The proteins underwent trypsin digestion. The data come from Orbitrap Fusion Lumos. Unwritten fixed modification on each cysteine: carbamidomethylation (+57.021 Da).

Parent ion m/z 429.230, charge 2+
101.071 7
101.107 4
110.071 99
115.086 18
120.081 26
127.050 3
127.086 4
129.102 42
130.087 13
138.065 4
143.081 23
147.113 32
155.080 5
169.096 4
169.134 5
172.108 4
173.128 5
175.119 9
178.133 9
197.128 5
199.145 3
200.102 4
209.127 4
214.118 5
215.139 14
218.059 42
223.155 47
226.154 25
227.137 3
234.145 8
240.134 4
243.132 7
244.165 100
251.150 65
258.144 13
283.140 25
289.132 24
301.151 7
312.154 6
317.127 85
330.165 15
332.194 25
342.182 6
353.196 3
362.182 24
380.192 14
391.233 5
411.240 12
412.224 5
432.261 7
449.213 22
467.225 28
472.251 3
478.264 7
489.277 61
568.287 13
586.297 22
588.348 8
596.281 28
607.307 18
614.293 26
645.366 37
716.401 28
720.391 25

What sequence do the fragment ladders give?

In neutral form, the 2+ precursor at m/z 429.230 has a mass of 856.445 Da.

y series, reading in from the C-terminus, initial value water plus a proton (19.018):
y1 147.113: +128.095 = K
y2 244.165: +97.052 = P
y3 391.233: +147.068 = F
y4 478.264: +87.031 = S
y5 607.307: +129.043 = E
y6 720.391: +113.084 = L/I
Going from the last y ion to the whole peptide (MH+): 137.06 = H

Series: b; read from: N-terminus; start: a proton (1.007):
b2 251.150: +250.143 = a gap that may be H + L/I (this step gives no order)
b3 380.192: +129.042 = E
b4 467.225: +87.033 = S
b5 614.293: +147.068 = F
What is left from the last b ion to MH+ less water: 225.15 = a gap that may be K + P (this step gives no order)

The spectrum matches HLESFPK, whose calculated mass is 856.444 Da. Caveat: nothing in these steps tells L from I.

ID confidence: 99%
What each peak is: 147.113 y(1), 244.165 y(2), 391.233 y(3), 478.264 y(4), 607.307 y(5), 720.391 y(6), 251.150 b(2), 380.192 b(3), 467.225 b(4), 614.293 b(5), 129.102 y(1)-H2O, 130.087 y(1)-NH3, 226.154 y(2)-H2O, 227.137 y(2)-NH3, 362.182 b(3)-H2O, 449.213 b(4)-H2O, 596.281 b(5)-H2O, 223.155 a(2), 586.297 a(5), 215.139 LE-CO internal, 243.132 LE internal, 312.154 LES-H2O internal, 330.165 LES internal, 101.107 immonium K, 110.071 immonium H, 120.081 immonium F